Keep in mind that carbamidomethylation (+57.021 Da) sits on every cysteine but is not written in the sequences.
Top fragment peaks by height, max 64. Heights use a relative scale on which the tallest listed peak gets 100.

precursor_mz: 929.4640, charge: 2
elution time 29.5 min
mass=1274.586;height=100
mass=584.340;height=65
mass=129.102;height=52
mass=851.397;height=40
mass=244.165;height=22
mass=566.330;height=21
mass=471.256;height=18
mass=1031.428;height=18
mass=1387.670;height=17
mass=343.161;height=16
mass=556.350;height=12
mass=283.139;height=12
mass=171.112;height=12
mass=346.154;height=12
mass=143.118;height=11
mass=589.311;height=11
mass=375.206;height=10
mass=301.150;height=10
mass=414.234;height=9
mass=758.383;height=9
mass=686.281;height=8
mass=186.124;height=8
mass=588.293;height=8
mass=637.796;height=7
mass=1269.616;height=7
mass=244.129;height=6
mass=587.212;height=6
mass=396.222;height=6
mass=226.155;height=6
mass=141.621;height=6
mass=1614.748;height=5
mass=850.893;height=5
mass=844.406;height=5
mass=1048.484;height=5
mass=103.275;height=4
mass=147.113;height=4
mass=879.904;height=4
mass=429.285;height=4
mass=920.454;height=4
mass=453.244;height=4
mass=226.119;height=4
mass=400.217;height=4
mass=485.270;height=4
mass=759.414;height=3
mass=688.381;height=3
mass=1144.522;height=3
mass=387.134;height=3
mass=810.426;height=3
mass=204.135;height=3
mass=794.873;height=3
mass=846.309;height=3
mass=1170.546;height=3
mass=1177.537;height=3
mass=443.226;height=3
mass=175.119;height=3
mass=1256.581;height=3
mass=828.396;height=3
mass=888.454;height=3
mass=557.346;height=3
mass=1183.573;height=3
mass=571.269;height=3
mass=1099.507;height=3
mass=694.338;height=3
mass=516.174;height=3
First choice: AVGDKLPECEAVCGKPK (confidence 0.99)
Molecular formula: C78H132N22O26S2 | Theoretical neutral mass: 1856.9125 Da | Bond coverage: 13 of 16 | Observed mass: 1856.913 Da | Stretches of unproven order: A1-V2, G3-D4, G14-K15
Annotation: 129.10 = y1-H2O, 143.12 = a2, 147.11 = y1, 171.11 = b2, 186.12 = internal-GK, 226.16 = y2-H2O, 244.13 = internal-DK, 244.17 = y2, 301.15 = internal-GDK, 343.16 = b4, 346.15 = internal-CGK, 387.13 = internal-PEC, 400.22 = internal-VGDK, 414.23 = internal-GDKL, 429.29 = y4, 453.24 = b5-H2O, 471.26 = b5, 516.17 = internal-PECE, 566.33 = b6-H2O, 584.34 = b6, 587.21 = internal-PECEA, 589.31 = y5, 637.80 = y11²⁺, 686.28 = internal-PECEAV, 688.38 = y6, 694.34 = y12²⁺, 758.38 = y13²⁺, 759.41 = y7, 844.41 = y15²⁺, 888.45 = y8, 920.45 = precursor-H2O²⁺, 1048.48 = y9, 1099.51 = b10, 1170.55 = b11, 1177.54 = y10, 1256.58 = y11-H2O, 1269.62 = b12, 1274.59 = y11, 1387.67 = y12, 1614.75 = b15

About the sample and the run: The biological material was derived from Homo sapiens. The protease here was trypsin. The instrument in this experiment was Q Exactive Plus; ions were fragmented by HCD.